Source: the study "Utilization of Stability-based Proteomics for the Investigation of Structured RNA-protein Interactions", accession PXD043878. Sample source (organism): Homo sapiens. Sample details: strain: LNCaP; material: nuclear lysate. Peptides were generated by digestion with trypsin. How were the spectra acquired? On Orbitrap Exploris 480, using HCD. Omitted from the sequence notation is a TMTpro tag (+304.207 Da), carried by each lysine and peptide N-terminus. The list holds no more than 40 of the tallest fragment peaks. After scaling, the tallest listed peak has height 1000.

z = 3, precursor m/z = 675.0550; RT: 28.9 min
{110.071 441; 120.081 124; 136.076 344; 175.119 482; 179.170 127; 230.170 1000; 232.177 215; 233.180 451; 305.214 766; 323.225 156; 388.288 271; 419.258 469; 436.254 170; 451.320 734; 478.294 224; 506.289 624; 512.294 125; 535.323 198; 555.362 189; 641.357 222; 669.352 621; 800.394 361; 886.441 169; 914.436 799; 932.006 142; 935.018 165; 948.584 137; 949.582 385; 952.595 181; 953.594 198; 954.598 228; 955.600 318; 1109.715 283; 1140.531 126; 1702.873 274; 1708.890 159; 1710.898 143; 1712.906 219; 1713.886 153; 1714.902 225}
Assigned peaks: Imm-Y = 136.076 | tag ion = 305.214 | b1 = 419.258 | y1 = 451.320 | a2 = 478.294 | b2 = 506.289 | y4^2+ = 555.362 | a3 = 641.357 | b3 = 669.352 | b4 = 800.394 | a5 = 886.441 | b5 = 914.436 | y4 = 1109.715 | b7 = 1140.531
Hits:
- NSYMNPEKK, near certain, 99%
Elemental formula: C71[13C]21H150N16[15N]6O25S
Error: +2.1 ppm
Share of listed intensity explained: 47%
Protein match: Neprilysin (MME, P08473)
Taxon: Homo sapiens
Neutral mass: 2022.143 Da